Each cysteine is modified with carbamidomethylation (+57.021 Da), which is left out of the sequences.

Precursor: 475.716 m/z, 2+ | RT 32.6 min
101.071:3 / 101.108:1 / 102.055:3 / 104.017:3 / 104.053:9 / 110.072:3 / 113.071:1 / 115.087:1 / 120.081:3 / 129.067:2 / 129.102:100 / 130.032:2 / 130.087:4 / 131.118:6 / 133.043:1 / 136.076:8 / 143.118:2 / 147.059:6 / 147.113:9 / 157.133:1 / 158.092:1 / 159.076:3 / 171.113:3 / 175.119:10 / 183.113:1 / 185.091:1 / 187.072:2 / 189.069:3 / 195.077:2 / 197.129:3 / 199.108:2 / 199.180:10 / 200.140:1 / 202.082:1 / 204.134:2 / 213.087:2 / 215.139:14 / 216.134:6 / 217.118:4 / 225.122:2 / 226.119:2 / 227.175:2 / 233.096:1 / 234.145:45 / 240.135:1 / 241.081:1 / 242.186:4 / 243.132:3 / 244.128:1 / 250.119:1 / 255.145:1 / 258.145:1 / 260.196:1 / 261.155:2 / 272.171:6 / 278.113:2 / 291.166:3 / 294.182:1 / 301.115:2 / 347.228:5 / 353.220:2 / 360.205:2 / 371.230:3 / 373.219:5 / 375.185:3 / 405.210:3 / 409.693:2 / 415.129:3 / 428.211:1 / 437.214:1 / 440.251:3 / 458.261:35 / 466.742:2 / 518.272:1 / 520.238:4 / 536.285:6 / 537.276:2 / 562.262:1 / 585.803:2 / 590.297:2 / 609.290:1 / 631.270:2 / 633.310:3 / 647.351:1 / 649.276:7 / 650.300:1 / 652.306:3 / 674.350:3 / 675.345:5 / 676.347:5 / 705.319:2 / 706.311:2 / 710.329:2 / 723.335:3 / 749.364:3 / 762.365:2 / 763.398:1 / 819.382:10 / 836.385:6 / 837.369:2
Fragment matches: 147.113: y1 +K, 204.134: y2 +G, 291.166: y3 +S, 405.210: y4 +N, 520.238: y5 +D, 649.276: y6 +E, 762.365: y7 +I, 819.382: y8 +G, 189.069: b2 +MG, 129.102: y1-H2O, 130.087: y1-NH3, 631.270: y6-H2O, 101.108: imm. K, 102.055: imm. E, 104.053: imm. M
Putative peptide: MGIEDNSGK (confidence 90%)
Modifications: none | Elemental formula: C37H63N11O16S | Share of listed intensity explained: 34% | Backbone bonds with an ion: 8 of 8 | Protein match: Sucrase-isomaltase, intestinal (Sis, F8VQM5) | Residues: 272-280 | Taxon: Mus musculus | Neutral mass: 949.417 Da | Peptide ends: one end was not made by the enzyme | Residues the ladder does not order: none

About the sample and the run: Organism of origin: Mus musculus. Sample details: genotype: wild type; material: intestine; extract: integral membrane fraction (carbonate-extracted); time: adult. The protease used was trypsin.